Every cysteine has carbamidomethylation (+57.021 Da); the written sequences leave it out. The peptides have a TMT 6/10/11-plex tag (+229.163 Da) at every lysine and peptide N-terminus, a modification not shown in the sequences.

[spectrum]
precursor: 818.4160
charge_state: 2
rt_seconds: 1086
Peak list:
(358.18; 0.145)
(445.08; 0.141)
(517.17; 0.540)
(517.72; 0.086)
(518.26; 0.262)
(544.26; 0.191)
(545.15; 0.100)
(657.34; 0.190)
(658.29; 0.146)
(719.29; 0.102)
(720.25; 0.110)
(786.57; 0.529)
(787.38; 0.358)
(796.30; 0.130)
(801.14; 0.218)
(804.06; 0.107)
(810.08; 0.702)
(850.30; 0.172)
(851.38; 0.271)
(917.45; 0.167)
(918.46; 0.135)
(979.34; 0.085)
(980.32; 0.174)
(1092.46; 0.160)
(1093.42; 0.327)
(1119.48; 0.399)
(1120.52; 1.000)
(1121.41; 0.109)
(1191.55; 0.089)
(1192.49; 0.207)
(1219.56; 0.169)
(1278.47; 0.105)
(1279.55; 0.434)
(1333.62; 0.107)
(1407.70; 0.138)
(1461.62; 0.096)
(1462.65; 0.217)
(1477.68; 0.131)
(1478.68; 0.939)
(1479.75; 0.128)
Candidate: QSVLEMSDVNER
Certainty: confident
Runners-up: none
Modifications: only the fixed ones
Molecular formula: C64[13C]4H115N18[15N]O25S
Mass error: +2.3 ppm
Intensity explained: 32%
Measured neutral mass: 1634.817 Da
Interpreted peaks: [(517.17, "y4"), (719.29, "y6"), (850.30, "y7"), (979.34, "y8"), (1092.46, "y9"), (1191.55, "y10"), (1278.47, "y11"), (358.18, "b1"), (445.08, "b2"), (544.26, "b3"), (657.34, "b4"), (786.57, "b5"), (917.45, "b6"), (1119.48, "b8"), (1461.62, "b11")]

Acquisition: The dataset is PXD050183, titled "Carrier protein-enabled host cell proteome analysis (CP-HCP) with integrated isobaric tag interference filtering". The sample material stems from Escherichia coli. Sample conditions: strain: DH5-alpha; material: cell lysate digest; medium: LB broth. Peptides were generated by digestion with trypsin. How were the spectra acquired? On Orbitrap Fusion, using CID. Fragment masses are of low resolution, good to about 0.5 m/z.